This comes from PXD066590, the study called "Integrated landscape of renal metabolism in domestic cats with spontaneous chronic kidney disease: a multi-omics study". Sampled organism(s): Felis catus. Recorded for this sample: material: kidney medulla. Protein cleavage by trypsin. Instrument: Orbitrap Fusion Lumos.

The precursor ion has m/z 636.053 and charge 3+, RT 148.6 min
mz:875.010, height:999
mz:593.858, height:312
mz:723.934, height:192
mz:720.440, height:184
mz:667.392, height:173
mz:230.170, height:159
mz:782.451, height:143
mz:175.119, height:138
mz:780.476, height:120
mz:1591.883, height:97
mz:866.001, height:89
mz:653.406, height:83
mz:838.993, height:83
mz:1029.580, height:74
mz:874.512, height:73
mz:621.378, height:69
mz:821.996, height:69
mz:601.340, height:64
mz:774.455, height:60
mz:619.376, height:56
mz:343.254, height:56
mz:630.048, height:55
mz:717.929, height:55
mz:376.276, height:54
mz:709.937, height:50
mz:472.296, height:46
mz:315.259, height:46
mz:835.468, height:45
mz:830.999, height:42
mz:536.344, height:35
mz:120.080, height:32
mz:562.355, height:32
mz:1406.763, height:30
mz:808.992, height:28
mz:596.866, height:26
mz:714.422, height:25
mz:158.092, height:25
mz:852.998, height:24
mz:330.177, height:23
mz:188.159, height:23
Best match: (+229.16)-IEEIK(+229.16)DFLLTAR, probability 0.99
PTMs: a TMT 6/10/11-plex tag on the N-terminus and a TMT 6/10/11-plex tag on K5
Molecular formula: C82[13C]8H150N18[15N]2O24
Calculated mass: 1905.1341 Da
Share of listed intensity explained: 54%
Backbone bonds with an ion: 11 of 11
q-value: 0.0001
Observed mass: 1905.137 Da
Annotated peaks:
120.080 imm(F)
158.092 y1-NH3
175.119 y1
230.170 whole tag
315.259 a1
330.177 y3-NH3
343.254 b1
472.296 b2
536.344 b5 2+
593.858 b6 2+
596.866 y8 2+
601.340 b3
630.048 p-H2O 3+
653.406 y9 2+
667.392 b7 2+
714.422 b4
717.929 y10 2+
720.440 y6
723.934 b8 2+
780.476 b9 2+
782.451 y11 2+
821.996 b10-H2O 2+
830.999 b10 2+
835.468 y7